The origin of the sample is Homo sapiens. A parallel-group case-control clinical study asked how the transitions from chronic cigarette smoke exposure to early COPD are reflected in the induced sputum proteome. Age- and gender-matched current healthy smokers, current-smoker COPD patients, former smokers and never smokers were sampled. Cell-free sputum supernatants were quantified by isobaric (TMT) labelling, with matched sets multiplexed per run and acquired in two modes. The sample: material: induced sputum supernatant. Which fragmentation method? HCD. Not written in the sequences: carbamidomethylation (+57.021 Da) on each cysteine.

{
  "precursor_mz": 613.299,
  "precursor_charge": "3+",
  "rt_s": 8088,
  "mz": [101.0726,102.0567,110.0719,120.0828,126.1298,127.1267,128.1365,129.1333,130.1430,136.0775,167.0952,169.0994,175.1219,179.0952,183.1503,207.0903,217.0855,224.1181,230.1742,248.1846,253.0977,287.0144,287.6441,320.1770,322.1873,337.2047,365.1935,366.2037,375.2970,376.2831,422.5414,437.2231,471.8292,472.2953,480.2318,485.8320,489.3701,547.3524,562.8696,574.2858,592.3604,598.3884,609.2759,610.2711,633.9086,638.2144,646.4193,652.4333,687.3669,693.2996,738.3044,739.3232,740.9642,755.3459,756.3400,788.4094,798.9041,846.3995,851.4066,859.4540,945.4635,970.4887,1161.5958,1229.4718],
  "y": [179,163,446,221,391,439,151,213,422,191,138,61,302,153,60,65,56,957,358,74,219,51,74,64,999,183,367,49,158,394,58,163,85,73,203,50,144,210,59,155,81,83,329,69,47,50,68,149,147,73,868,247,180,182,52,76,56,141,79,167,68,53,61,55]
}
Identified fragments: y1+ +R 175.1219 | y2+ +F 322.1873 | y3+ +D 437.2231 | y4+ +H 574.2858 | y4++ 287.6441 | y5+ +L 687.3669 | y6+ +T 788.4094 | y7+ +A 859.4540 | b3+ +[+43.0058]-AHL 365.1935 | b4+ +D 480.2318 | b5+ +E 609.2759 | b6+ +E 738.3044 | b7+ +L 851.4066 | y8-NH3+ 970.4887 | a2+ 224.1181 | a3+ 337.2047 | Q immonium 101.0726 | E immonium 102.0567 | H immonium 110.0719 | F immonium 120.0828
Top hit: [+43.0058]-AHLDEELQATLHDFR, probability 99%
Theoretical neutral mass: 1836.8755 Da
Bonds covered: 12 of 14
Neutral mass: 1836.875 Da
Order not fixed by the main ion series: A1-L3